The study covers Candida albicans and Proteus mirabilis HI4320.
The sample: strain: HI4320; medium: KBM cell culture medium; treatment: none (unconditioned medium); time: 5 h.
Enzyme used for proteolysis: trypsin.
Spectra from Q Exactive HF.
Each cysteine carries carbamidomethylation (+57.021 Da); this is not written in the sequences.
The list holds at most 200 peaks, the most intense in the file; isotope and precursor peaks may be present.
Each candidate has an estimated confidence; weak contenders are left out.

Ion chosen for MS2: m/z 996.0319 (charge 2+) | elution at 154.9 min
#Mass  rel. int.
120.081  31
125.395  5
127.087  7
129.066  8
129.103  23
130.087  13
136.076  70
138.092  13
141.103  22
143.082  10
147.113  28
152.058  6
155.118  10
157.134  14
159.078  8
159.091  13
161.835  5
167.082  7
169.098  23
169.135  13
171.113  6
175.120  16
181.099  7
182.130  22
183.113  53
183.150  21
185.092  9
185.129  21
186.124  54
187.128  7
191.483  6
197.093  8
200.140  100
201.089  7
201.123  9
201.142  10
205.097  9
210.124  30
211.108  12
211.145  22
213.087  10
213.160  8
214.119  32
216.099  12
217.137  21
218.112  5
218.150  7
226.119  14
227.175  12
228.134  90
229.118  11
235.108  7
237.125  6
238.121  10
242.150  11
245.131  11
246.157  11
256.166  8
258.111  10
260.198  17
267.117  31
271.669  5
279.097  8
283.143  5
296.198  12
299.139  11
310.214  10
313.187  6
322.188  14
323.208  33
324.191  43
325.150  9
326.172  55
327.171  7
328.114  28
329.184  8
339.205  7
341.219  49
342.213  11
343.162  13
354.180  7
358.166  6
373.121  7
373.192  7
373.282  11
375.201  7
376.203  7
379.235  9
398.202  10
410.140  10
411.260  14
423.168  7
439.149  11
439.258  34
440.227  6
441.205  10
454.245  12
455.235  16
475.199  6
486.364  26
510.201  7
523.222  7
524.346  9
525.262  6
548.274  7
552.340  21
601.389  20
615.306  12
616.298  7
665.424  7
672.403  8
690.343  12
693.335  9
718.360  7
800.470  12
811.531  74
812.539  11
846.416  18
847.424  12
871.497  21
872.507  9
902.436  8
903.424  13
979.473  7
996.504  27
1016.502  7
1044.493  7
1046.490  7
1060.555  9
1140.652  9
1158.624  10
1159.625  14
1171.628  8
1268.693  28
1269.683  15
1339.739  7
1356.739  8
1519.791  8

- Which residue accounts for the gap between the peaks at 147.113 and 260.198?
  gap=113.085; residue=leucine or isoleucine (L/I); residue mass=113.084

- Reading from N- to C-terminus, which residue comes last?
  Lysine, i.e. K.

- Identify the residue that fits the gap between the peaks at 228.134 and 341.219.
  Gap: 113.085 | Match: leucine or isoleucine (L/I) | Residue mass: 113.084

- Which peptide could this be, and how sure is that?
  QVIMYDTNSQPIDLLLK [very high]

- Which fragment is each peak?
  y1-H2O at 129.103, y1-NH3 at 130.087, immonium Y at 136.076, y1 at 147.113, a2 at 200.140, a2 isotope at 201.142, b2-H2O at 210.124, b2-NH3 at 211.108, b2 at 228.134, y2 at 260.198, b3-H2O at 323.208, b3-NH3 at 324.191, internal-PID at 326.172, internal-QPI at 339.205, b3 at 341.219, y3 at 373.282, internal-MYD at 410.140, internal-PIDL at 439.258, b4-H2O at 454.245, b4-NH3 at 455.235, y4 at 486.364, internal-IMYD at 523.222, internal-PIDLL at 552.340, y5 at 601.389, internal-PIDLLL at 665.424, y7 at 811.531, y7 isotope at 812.539, y12 at 1356.739, y13 at 1519.791

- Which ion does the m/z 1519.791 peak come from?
  The ion at m/z 1519.791 is y13, corresponding to the last 13 residues (YDTNSQPIDLLLK), charge 1+.